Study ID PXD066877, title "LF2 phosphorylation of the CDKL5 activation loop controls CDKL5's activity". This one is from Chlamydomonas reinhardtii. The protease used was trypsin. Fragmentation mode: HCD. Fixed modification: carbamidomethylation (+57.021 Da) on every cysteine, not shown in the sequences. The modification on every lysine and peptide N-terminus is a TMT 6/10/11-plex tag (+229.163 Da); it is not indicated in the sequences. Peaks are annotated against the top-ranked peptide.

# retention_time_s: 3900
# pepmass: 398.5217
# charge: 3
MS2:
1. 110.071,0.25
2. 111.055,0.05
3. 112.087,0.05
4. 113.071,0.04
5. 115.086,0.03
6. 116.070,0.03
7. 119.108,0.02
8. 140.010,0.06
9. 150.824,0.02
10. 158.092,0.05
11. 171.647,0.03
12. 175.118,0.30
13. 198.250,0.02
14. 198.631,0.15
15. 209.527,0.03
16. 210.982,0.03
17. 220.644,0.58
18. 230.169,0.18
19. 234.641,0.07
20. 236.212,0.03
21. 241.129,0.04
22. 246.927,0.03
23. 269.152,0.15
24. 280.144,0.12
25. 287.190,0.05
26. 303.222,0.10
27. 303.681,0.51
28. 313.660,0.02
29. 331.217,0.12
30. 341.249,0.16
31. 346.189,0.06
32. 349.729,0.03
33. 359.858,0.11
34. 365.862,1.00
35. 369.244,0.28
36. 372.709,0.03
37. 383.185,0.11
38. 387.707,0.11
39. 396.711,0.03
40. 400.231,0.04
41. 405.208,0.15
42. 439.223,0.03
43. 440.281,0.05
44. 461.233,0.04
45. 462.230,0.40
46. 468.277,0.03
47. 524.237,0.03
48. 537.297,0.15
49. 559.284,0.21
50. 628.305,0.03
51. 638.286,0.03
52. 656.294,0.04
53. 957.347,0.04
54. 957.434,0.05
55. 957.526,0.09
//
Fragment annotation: y1 +R = 175.118, y3 +TE = 405.208, y4 +G = 462.230, y5 +P = 559.284, y5++ = 280.144, b1 +T = 331.217, b2 +H = 468.277, b2++ = 234.641, y1-NH3 = 158.092, y6-H3PO4 = 628.305, y7-H3PO4++ = 383.185, b3-H3PO4 = 537.297, b3-H3PO4++ = 269.152, b5-H3PO4++ = 346.189, b6-H3PO4++ = 396.711, b7-H3PO4++ = 461.233, a1 = 303.222, a2 = 440.281, p-H3PO4+++ = 365.862, H immonium = 110.071, R-NH3 immonium = 112.087, whole tag = 230.169
Sequence: THS[Phospho]PGTER
Match confidence: 99%
Not ruled out: none close
Elemental formula: C43[13C]4H78N14[15N]O19P | Precursor mass error: -0.7 ppm | Share of listed intensity explained: 56% | Bond coverage: 6 of 7 | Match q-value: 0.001 | Protein match: non-specific serine/threonine protein kinase (CHLRE_02g107800v5, A0A2K3E2S1) | Protein's organism: Chlamydomonas reinhardtii | Measured neutral mass: 1192.543 Da